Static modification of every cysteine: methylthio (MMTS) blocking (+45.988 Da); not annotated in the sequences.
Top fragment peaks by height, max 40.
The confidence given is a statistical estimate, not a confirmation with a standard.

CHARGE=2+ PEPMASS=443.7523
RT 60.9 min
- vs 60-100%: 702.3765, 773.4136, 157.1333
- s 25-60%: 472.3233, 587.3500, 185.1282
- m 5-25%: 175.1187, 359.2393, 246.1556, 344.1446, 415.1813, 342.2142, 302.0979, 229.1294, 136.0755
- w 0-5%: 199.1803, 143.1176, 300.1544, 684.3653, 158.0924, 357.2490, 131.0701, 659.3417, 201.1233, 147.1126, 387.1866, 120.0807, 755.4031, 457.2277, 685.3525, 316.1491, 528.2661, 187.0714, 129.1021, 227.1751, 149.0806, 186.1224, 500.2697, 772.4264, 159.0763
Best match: LADDILAR, 0.99
PTMs: none
Chemical formula: C38H67N11O13
Calculated mass: 885.4920 Da
Precursor mass error: -2.2 ppm
Intensity explained: 93%
Backbone bonds with an ion: 7 of 7
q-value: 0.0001
Interpreted peaks: y6 (702.38); y7 (773.41); a2 (157.13); y4 (472.32); y5 (587.35); b2 (185.13); y1 (175.12); y3 (359.24); y2 (246.16); internal DDI (344.14); b4 (415.18); y3-NH3 (342.21); internal ADD (302.10); y2-NH3 (229.13); internal IL-CO (199.18); b3 (300.15); y6-H2O (684.37); y1-NH3 (158.09); a4 (387.19); y7-H2O (755.40); internal DDIL (457.23); y6-NH3 (685.35); b5 (528.27); internal AD (187.07); internal IL (227.18); a5 (500.27); internal AD-CO (159.08)

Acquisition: Species sampled: Marchantia polymorpha. The proteins were cleaved with trypsin. Fragmentation: HCD; instrument: Orbitrap Exploris 480.